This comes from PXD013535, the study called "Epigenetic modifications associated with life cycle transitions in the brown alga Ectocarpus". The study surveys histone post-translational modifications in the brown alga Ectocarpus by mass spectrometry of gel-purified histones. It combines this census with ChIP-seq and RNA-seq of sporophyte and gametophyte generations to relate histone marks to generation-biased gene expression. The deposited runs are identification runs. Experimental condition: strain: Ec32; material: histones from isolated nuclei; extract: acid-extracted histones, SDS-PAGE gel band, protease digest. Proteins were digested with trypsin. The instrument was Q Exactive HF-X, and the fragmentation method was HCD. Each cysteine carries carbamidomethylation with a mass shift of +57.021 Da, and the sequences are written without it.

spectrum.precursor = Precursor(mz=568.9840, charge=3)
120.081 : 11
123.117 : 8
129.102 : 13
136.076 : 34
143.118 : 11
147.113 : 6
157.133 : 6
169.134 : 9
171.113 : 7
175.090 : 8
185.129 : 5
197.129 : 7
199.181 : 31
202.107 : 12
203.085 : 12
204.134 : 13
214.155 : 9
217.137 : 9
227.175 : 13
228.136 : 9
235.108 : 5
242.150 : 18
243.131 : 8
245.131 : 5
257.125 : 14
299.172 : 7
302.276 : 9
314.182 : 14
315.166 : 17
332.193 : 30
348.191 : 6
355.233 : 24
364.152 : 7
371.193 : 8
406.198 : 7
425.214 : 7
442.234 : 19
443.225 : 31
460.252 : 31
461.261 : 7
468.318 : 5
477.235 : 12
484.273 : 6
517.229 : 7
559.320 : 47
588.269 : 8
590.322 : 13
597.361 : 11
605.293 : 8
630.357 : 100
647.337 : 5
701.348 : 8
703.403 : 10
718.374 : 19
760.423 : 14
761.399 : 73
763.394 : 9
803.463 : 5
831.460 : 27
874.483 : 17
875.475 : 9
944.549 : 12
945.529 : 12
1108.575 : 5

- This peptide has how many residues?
  Residue count: 15.

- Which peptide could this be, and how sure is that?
  LLQIEYALMAVQQGK - 0.99

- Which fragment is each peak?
  y6	630.357
y7	761.399
y5	559.320
imm. Y	136.076
y4-NH3	443.225
y4	460.252
a2	199.181
y3	332.193
b7	831.460
b3	355.233
int. LQ	242.150
y3-NH3	315.166
y8	874.483
y3-H2O	314.182
int. QQ	257.125
b6	760.423
y2	204.134
y1-H2O	129.102
b2	227.175
b8	944.549
int. MA	203.085
int. IEYA	477.235
int. AV-CO	143.118
b5	597.361
int. LM-CO	217.137
int. LQ-CO	214.155
int. VQ	228.136
int. QIE	371.193
int. MA-CO	175.090
int. EYA	364.152
int. AVQ	299.172
int. AV	171.113
int. IEY	406.198
int. LQIE	484.273
y1	147.113
int. YAL	348.191
int. AL-CO	157.133
b4	468.318
int. LM	245.131
int. AL	185.129
y10	1108.575
a7	803.463
int. YA	235.108

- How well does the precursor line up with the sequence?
  Theory gives m/z 568.9833; the error is then +1.3 ppm.